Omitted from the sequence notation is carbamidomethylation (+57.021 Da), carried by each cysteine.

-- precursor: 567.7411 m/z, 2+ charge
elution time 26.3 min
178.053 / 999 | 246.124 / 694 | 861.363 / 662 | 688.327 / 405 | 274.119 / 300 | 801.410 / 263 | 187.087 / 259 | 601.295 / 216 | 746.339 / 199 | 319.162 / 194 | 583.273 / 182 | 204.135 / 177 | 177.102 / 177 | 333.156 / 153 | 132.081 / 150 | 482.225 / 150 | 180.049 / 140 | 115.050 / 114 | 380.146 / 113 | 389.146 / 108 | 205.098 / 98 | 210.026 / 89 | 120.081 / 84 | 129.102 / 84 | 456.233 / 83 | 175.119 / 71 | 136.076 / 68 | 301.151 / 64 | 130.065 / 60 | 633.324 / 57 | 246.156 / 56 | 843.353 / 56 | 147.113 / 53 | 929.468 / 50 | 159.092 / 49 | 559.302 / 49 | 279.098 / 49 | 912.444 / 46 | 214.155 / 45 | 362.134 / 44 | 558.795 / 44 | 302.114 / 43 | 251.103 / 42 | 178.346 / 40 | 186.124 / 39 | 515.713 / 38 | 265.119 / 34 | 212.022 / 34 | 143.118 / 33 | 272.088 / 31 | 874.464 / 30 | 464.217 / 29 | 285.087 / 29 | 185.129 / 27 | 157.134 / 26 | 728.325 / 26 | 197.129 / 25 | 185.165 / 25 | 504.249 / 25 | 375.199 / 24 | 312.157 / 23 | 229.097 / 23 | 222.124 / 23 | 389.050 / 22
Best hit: SWDYTYDGK
Confidence in the match: 99%
Calculated mass: 1133.4666 Da | Precursor error: +1.0 ppm | Matched intensity: 44% | Source protein: AT4G23670 protein (At4g23670, Q9SUR0) | Species: Arabidopsis thaliana | Stretches of unproven order: S1-W2
Fragment annotation:
178.053 / 999 [?] | 246.124 / 694 [a2] | 861.363 / 662 [y7] | 688.327 / 405 [?] | 274.119 / 300 [b2] | 801.410 / 263 [?] | 187.087 / 259 [?] | 601.295 / 216 [?] | 746.339 / 199 [y6] | 319.162 / 194 [y3] | 583.273 / 182 [y5] | 204.135 / 177 [y2] | 177.102 / 177 [?] | 333.156 / 153 [?] | 132.081 / 150 [?] | 482.225 / 150 [y4] | 180.049 / 140 [?] | 115.050 / 114 [?] | 380.146 / 113 [internal DYT] | 389.146 / 108 [b3] | 205.098 / 98 [?] | 210.026 / 89 [?] | 120.081 / 84 [?] | 129.102 / 84 [y1-H2O] | 456.233 / 83 [?] | 175.119 / 71 [?] | 136.076 / 68 [immonium Y] | 301.151 / 64 [y3-H2O] | 130.065 / 60 [?] | 633.324 / 57 [?] | 246.156 / 56 [?] | 843.353 / 56 [y7-H2O] | 147.113 / 53 [y1] | 929.468 / 50 [?] | 159.092 / 49 [immonium W] | 559.302 / 49 [?] | 279.098 / 49 [?] | 912.444 / 46 [?] | 214.155 / 45 [?] | 362.134 / 44 [internal DYT-H2O] | 558.795 / 44 [?] | 302.114 / 43 [?] | 251.103 / 42 [?] | 178.346 / 40 [?] | 186.124 / 39 [y2-H2O] | 515.713 / 38 [y8-NH3²⁺] | 265.119 / 34 [?] | 212.022 / 34 [?] | 143.118 / 33 [?] | 272.088 / 31 [?] | 874.464 / 30 [?] | 464.217 / 29 [y4-H2O] | 285.087 / 29 [?] | 185.129 / 27 [?] | 157.134 / 26 [?] | 728.325 / 26 [y6-H2O] | 197.129 / 25 [?] | 185.165 / 25 [?] | 504.249 / 25 [?] | 375.199 / 24 [?] | 312.157 / 23 [?] | 229.097 / 23 [?] | 222.124 / 23 [?] | 389.050 / 22 [?]

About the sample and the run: The specimen is from Arabidopsis thaliana. Sample conditions: material: whole seedlings; time: 11 days old. The digestion used trypsin. Recorded with HCD fragmentation (instrument: Orbitrap Fusion Lumos).